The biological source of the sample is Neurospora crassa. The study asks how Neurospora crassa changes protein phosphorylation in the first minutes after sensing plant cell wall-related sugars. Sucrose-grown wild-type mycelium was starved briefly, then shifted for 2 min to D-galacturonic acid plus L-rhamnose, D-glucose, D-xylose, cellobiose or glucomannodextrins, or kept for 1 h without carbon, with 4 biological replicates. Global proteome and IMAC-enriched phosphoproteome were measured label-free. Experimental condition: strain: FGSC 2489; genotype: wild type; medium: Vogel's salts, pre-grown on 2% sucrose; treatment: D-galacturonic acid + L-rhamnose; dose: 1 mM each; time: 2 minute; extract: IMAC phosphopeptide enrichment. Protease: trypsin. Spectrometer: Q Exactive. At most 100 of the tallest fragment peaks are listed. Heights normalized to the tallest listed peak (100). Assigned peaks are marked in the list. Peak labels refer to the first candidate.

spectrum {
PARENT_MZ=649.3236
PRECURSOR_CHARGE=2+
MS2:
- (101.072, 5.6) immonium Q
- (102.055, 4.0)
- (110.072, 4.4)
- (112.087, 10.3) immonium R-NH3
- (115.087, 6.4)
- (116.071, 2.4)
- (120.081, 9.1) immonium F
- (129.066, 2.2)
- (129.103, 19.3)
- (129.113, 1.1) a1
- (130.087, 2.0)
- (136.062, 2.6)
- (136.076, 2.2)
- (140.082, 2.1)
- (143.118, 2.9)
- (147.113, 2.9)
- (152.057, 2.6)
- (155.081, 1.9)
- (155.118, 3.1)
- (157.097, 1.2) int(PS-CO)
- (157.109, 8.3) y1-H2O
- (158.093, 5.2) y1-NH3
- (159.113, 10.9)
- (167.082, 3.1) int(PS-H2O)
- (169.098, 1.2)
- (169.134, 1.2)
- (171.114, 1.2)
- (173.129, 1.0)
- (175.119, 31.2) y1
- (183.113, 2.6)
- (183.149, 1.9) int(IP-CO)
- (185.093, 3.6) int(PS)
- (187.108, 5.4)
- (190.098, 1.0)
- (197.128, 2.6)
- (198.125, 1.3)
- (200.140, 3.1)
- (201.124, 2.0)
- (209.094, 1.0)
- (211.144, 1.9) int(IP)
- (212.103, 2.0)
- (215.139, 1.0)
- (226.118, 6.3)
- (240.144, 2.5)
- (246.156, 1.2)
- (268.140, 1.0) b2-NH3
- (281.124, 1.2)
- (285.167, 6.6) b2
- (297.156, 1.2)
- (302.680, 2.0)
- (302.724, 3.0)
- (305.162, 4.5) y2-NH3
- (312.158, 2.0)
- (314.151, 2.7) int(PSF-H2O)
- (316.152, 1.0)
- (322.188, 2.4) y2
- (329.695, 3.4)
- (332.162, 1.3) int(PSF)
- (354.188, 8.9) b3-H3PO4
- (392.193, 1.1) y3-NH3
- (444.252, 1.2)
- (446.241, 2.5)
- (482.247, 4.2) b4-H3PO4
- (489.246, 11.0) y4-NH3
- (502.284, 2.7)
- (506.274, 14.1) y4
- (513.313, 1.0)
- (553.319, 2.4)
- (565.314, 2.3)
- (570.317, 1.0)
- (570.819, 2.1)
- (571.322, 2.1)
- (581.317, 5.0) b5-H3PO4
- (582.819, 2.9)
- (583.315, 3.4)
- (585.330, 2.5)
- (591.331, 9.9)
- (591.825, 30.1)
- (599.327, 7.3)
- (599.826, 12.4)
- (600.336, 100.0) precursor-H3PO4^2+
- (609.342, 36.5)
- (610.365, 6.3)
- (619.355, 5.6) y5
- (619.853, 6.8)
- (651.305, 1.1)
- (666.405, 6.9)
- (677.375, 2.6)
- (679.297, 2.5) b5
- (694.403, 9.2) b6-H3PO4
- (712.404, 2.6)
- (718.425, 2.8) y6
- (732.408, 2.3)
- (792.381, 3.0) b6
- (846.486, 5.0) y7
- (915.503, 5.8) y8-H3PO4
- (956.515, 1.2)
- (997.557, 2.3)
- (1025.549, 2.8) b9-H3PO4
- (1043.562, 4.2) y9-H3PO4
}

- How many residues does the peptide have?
  Length: 10 residues.

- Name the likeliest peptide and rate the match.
  RQS[Phospho]QVIPSFR
Confidence: 99%
Runners-up: n/a

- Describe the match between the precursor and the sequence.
  Theoretical m/z 649.3243; mass error -1.0 ppm.

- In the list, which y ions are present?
  y1, y2, y4, y5, y6 and y7.